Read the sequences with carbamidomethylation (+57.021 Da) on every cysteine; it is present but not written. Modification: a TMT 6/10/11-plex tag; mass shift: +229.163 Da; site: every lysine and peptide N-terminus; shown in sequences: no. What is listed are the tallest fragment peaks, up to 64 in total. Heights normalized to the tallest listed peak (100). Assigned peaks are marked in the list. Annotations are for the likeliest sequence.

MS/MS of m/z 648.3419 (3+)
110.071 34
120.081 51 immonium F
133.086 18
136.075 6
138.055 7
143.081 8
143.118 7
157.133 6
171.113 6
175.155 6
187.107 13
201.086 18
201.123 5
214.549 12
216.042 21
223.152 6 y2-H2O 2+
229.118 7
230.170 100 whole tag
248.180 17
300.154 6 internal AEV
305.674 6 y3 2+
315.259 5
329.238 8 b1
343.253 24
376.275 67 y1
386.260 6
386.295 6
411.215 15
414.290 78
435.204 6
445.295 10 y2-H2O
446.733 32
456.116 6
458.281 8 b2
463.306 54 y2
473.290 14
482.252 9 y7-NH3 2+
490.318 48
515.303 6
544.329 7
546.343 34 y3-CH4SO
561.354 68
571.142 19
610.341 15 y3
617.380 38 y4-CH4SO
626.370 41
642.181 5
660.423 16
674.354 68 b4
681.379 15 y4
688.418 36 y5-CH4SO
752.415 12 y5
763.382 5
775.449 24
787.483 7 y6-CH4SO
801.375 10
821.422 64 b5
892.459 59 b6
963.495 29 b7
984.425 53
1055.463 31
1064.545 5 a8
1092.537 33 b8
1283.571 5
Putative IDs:
* VETDFAAEVAAM(+15.99)SK (secure, 99%)
PTMs: oxidation on M12
Calculated monoisotopic mass: 1942.0123 Da
Precursor mass error: -4.3 ppm
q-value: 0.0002
Observed mass: 1942.004 Da
Residues the ladder does not order: T3-D4

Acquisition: Digestion was done with trypsin.